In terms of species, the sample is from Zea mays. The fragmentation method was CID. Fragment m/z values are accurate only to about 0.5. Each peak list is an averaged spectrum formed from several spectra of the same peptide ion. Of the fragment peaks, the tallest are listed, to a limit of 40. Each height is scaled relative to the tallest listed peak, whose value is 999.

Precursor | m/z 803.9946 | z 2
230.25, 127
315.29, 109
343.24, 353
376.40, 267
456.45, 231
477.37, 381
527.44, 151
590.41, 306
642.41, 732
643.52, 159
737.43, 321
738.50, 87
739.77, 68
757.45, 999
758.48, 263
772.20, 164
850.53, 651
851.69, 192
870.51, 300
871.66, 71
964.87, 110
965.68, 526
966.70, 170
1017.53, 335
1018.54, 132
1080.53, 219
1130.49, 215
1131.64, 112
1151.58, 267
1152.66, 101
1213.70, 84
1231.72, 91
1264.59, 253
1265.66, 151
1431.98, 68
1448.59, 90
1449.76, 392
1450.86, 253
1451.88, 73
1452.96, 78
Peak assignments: 315.29: a1, 343.24: b1, 376.40: y1, 456.45: b2, 477.37: y2, 527.44: b3, 590.41: y3, 642.41: b4, 643.52: b4 13C, 737.43: y4, 738.50: y4 13C, 757.45: b5, 758.48: b5 13C, 850.53: y5, 851.69: y5 13C, 870.51: b6, 871.66: b6 13C, 965.68: y6, 966.70: y6 13C, 1017.53: b7, 1018.54: b7 13C, 1080.53: y7, 1130.49: b8, 1131.64: b8 13C, 1151.58: y8, 1152.66: y8 13C, 1213.70: b9-H2O, 1231.72: b9, 1264.59: y9, 1265.66: y9 13C
Hits: {"[TMT6plex]-LLADDLFLTK[TMT6plex]": 0.99}
PTMs: a TMT 6/10/11-plex tag on the N-terminus and a TMT 6/10/11-plex tag on K10 | Elemental formula: C70[13C]8H129N13[15N]2O20 | Intensity explained: 85% | Cleavages seen: 9 of 9 | Order taken from the database: none